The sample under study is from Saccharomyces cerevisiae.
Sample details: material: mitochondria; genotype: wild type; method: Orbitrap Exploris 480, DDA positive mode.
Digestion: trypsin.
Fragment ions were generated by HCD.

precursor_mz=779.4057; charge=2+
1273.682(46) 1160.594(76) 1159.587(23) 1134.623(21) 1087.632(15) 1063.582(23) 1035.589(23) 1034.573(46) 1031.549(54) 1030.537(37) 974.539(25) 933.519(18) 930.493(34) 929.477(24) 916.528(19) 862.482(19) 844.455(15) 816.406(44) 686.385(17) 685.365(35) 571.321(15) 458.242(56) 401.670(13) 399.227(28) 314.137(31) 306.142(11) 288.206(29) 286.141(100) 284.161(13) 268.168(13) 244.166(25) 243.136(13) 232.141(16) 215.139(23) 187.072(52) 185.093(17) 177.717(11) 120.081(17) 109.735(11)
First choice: DAVIETLMNLPEGR
Estimated probability: 99%
PTMs: none | Molecular formula: C66H112N18O23S | Theoretical neutral mass: 1556.7868 Da | Bonds covered: 10 of 13 | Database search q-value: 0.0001 | Observed mass: 1556.797 Da
Annotation: 286.141 -> b3+ | 458.242 -> y4+ | 187.072 -> b2+ | 816.406 -> y7+ | 1030.537 -> y9+ | 685.365 -> y6+ | 399.227 -> b4+ | 929.477 -> y8+ | 1159.587 -> y10+ | 232.141 -> y2+ | 571.321 -> y5+